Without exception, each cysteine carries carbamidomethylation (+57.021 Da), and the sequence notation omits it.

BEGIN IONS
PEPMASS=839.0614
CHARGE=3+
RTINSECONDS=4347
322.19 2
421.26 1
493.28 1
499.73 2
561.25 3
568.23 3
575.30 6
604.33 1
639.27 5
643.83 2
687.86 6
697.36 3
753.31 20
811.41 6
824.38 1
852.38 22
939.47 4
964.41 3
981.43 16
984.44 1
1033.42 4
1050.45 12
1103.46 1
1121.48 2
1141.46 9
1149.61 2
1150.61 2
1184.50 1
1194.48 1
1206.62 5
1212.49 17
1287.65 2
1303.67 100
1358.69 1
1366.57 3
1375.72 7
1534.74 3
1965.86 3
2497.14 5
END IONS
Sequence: HETAEANVECAPGPLQNFEVFR (confidence 99%)
Mods: only the fixed ones
Precursor error: +1.0 ppm
Bond coverage: 15 of 21
Residues whose order the peaks leave open: H1-E5, P14-L15, F21-R22
Ions assigned: y11+ at 1303.67; b8+ at 852.38; b7+ at 753.31; b11+ at 1212.49; b9+ at 981.43; b10+ at 1141.46; y12++ at 687.86; y6+ at 811.41; y9++ at 575.30; b6+ at 639.27; y10+ at 1206.62; y7+ at 939.47; y5+ at 697.36; b9-NH3+ at 964.41; b5+ at 568.23; b13+ at 1366.57; b18+ at 1965.86; y13+ at 1534.74; y9+ 13C at 1150.61; y2+ at 322.19; y11-NH3++ at 643.83; y9+ at 1149.61; y3+ at 421.26; int(PGPLQ) at 493.28; b11-H2O+ at 1194.48; a8+ at 824.38; a11+ at 1184.50

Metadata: Proteins were subjected to digestion with trypsin. Spectrometer: timsTOF Pro.